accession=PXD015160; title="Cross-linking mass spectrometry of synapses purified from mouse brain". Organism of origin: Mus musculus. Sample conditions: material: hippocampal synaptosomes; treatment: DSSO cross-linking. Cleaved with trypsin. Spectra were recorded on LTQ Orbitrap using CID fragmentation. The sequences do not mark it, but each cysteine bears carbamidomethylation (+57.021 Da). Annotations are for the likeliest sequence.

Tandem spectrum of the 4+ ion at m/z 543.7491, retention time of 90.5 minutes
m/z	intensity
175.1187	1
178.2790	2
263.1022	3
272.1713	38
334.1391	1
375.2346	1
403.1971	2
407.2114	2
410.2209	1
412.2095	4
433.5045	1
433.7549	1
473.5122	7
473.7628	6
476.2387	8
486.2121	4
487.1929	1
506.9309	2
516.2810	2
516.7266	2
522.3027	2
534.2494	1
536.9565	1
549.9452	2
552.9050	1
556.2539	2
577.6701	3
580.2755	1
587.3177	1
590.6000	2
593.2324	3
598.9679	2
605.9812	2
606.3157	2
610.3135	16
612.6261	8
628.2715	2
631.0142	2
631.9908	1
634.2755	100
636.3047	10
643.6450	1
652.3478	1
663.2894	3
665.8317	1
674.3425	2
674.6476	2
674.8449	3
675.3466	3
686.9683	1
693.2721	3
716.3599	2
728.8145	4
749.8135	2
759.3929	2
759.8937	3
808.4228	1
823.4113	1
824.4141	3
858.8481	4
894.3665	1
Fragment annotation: 175.1187 = y1, 263.1022 = internal-FD, 272.1713 = y2, 403.1971 = b3, 486.2121 = y12^3, 487.1929 = internal-SHFD, 516.2810 = b4, 552.9050 = y14^3, 587.3177 = b5, 590.6000 = y15^3, 634.2755 = b16^3, 663.2894 = y16^3, 686.9683 = y17^3, 716.3599 = b6, 728.8145 = y12^2
Match: LAW[Dioxidation]LAEPDAHSHFDYDPR
Probability: 40%